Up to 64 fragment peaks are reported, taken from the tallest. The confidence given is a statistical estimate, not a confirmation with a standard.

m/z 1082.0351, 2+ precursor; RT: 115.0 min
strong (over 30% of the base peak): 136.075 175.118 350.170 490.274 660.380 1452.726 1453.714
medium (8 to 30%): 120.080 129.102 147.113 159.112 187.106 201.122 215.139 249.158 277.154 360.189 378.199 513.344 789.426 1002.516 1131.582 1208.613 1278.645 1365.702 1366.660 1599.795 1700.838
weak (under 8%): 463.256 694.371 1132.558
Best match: SVYITFSSFENVEGLPAFR
How sure: 99%
Modifications: none
Precursor mass error: -5.9 ppm
From protein: Lysosome membrane protein 2 (Scarb2, P27615)
Taxon: Rattus norvegicus
Precursor neutral mass: 2162.056 Da
Order not fixed by the main ion series: S1-V2, E10-V12, G14-L15, P16-F18
Fragment assignments:
| m/z | ion |
|---|---|
| 175.118 | y1+ |
| 490.274 | y4+ |
| 660.380 | y6+ |
| 789.426 | y7+ |
| 1131.582 | y10+ |
| 1278.645 | y11+ |
| 1365.702 | y12+ |
| 1452.726 | y13+ |
| 1599.795 | y14+ |
| 1700.838 | y15+ |
| 187.106 | b2+ |
| 350.170 | b3+ |
| 463.256 | b4+ |
| 159.112 | a2+ |
| 215.139 | internal IT |
| 249.158 | internal YI-CO |
| 277.154 | internal YI |
| 120.080 | immonium F |
| 136.075 | immonium Y |

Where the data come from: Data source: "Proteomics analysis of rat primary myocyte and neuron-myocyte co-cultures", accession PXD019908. The sample was obtained from Rattus norvegicus. Digestion was done with trypsin. Instrument used: Q Exactive.